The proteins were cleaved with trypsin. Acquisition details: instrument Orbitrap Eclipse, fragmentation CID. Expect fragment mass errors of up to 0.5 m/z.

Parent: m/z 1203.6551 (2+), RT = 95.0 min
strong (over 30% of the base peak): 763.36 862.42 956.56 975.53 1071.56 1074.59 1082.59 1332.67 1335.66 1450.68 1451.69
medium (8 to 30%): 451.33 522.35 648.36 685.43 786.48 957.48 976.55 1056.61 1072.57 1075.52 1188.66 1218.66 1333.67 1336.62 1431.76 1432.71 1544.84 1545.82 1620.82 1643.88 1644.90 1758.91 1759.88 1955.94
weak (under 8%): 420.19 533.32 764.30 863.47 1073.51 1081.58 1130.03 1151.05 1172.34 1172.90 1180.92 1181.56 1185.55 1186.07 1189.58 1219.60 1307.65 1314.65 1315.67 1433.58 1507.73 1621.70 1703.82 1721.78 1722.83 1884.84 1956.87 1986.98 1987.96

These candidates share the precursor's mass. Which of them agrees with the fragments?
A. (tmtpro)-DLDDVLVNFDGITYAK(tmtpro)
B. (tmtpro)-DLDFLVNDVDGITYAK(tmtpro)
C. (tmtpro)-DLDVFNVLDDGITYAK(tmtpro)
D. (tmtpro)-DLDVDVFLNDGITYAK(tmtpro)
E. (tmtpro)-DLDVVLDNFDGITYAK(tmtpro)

A fits best. For the b and y ions, the match counts are 28 for A, 18 for B, 18 for C, 21 for D and 22 for E.

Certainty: 0.99
Matched peaks: {"b1": 420.19, "y1": 451.33, "y2": 522.35, "b2": 533.32, "b3": 648.36, "y3": 685.43, "b4": 763.36, "b4+i": 764.30, "y4": 786.48, "b5": 862.42, "b5+i": 863.47, "y6": 956.56, "b6": 975.53, "b6+i": 976.55, "b7-18": 1056.61, "y7": 1071.56, "y7+i": 1072.57, "b7": 1074.59, "b7+i": 1075.52, "b8": 1188.66, "b8+i": 1189.58, "y8": 1218.66, "y8+i": 1219.60, "a9": 1307.65, "y9-18": 1314.65, "y9-17": 1315.67, "y9": 1332.67, "y9+i": 1333.67, "b9": 1335.66, "b9+i": 1336.62, "y10": 1431.76, "b10": 1450.68, "b10+i": 1451.69, "b11": 1507.73, "y11": 1544.84, "y11+i": 1545.82, "b12": 1620.82, "b12+i": 1621.70, "y12": 1643.88, "y12+i": 1644.90, "b13-18": 1703.82, "b13": 1721.78, "b13+i": 1722.83, "y13": 1758.91, "y13+i": 1759.88, "b14": 1884.84, "b15": 1955.94, "b15+i": 1956.87, "y15": 1986.98, "y15+i": 1987.96}